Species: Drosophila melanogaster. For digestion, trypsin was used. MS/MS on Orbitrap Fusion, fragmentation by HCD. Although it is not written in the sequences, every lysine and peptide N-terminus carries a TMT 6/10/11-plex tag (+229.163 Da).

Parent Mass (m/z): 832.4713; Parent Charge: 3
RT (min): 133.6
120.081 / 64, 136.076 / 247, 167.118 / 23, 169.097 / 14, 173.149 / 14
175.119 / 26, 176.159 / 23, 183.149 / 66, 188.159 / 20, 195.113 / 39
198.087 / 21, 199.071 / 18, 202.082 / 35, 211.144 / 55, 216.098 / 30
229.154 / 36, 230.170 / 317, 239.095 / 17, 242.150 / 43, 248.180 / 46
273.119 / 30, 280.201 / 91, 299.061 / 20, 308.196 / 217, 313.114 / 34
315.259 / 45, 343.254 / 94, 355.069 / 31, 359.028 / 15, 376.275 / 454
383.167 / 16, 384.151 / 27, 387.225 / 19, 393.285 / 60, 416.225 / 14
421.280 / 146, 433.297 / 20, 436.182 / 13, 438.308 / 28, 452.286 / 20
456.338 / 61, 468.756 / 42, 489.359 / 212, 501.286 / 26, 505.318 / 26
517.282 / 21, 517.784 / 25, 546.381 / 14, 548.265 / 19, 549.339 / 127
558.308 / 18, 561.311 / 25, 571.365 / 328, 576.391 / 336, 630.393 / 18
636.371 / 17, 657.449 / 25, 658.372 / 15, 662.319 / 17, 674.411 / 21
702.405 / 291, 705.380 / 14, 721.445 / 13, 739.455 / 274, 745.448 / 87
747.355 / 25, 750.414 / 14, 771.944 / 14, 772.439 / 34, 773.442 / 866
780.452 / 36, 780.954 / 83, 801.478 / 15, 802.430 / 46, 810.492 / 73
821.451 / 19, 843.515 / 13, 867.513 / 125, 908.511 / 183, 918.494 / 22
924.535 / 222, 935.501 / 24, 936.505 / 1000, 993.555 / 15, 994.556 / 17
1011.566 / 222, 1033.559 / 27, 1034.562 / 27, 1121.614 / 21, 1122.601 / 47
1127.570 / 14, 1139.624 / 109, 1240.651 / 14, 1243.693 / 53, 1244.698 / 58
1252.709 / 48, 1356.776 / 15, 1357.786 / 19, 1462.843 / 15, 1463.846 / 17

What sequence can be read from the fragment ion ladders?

Precursor (3+) at m/z 832.4713: neutral mass 2494.392 Da.

We read the y series from the C-terminus, starting from water plus a proton (19.018):
y1 376.275: +357.257 = K(+229.16)
y2 489.359: +113.084 = L/I
y3 576.391: +87.032 = S
y4 739.455: +163.064 = Y
y5 810.492: +71.037 = A
y6 867.513: +57.021 = G
y7 924.535: +57.022 = G
y8 1011.566: +87.031 = S
y9 1139.624: +128.058 = Q
y10 1252.709: +113.085 = L/I
y12 1462.843: +210.134 = perhaps L/I + P (order unknown)
Difference between MH+ and the last y ion: 1032.56 = an open gap

We read the b series from the N-terminus, starting from a proton (1.007):
b1 343.254: +342.247 = L/I with the terminal +229.16
b2 456.338: +113.084 = L/I
b3 571.365: +115.027 = D
b4 702.405: +131.040 = M
b5 773.442: +71.037 = A
b6 936.505: +163.063 = Y
b7 1033.559: +97.054 = P
b9 1243.693: +210.134 = perhaps L/I + P (order unknown)
b10 1356.776: +113.083 = L/I

What the steps support is LLDMAYP{210.134}LQSGGAYSLK; they leave the rest open. L is written for L/I.

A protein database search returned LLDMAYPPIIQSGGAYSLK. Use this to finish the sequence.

210.134: PI, 210.137 by calculation
Its calculated mass is 2494.391 Da, and the precursor gives 2494.392.

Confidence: 0.99
Annotated peaks:
mz,ion
136.076,Y immonium
167.118,int(PP-CO)
183.149,int(PI-CO)
195.113,int(PP)
198.087,int(QS-H2O)
202.082,int(SGG)
211.144,int(PI)
216.098,int(QS)
230.170,whole tag
242.150,int(IQ)
273.119,int(QSG)
308.196,int(PPI)
315.259,a1
343.254,b1
376.275,y1
421.280,int(PPII)
452.286,int(PIIQ)
456.338,b2
489.359,y2
549.339,int(PPIIQ)
561.311,y9-H2O^2
571.365,b3
576.391,y3
636.371,int(PPIIQS)
674.411,a4
702.405,b4
721.445,y4-H2O
739.455,y4
745.448,a5
771.944,y13-NH3^2
773.442,b5
780.452,y13^2
810.492,y5
867.513,y6
908.511,a6
918.494,b6-H2O
924.535,y7
936.505,b6
993.555,y8-H2O
994.556,y8-H2O isotope
1011.566,y8
1033.559,b7
1034.562,b7 isotope
1121.614,y9-H2O
1122.601,y9-NH3
1139.624,y9
1243.693,b9
1244.698,b9 isotope
1252.709,y10
1356.776,b10
1357.786,b10 isotope
1462.843,y12
1463.846,y12 isotope